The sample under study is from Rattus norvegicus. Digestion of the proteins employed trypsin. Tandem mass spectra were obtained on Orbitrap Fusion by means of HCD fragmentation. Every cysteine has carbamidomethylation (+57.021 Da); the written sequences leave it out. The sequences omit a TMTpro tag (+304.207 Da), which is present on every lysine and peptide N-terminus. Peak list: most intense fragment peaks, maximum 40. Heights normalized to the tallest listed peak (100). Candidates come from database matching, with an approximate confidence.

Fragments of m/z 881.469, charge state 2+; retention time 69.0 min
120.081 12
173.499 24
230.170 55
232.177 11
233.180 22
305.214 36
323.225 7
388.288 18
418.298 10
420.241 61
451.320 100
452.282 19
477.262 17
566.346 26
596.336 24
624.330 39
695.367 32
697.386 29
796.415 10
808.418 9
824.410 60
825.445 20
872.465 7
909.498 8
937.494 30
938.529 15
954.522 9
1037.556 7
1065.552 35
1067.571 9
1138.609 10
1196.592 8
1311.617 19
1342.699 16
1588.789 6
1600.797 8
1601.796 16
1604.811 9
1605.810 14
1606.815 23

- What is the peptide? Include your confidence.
  DGFAELQMDK
ID confidence: very strong, 99%

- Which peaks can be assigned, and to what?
  120.081 → imm F
305.214 → intact tag
420.241 → b1
451.320 → y1
477.262 → b2
566.346 → y2
596.336 → a3
624.330 → b3
695.367 → b4
697.386 → y3
796.415 → a5
808.418 → y4-NH3
824.410 → b5
825.445 → y4
872.465 → precursor-H2O 2+
909.498 → a6
937.494 → b6
938.529 → y5
1037.556 → a7
1065.552 → b7
1067.571 → y6
1138.609 → y7
1196.592 → b8
1311.617 → b9
1342.699 → y9

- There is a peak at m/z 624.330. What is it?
  The m/z 624.330 peak is b3, meaning the first 3 residues (DGF), charge 1+.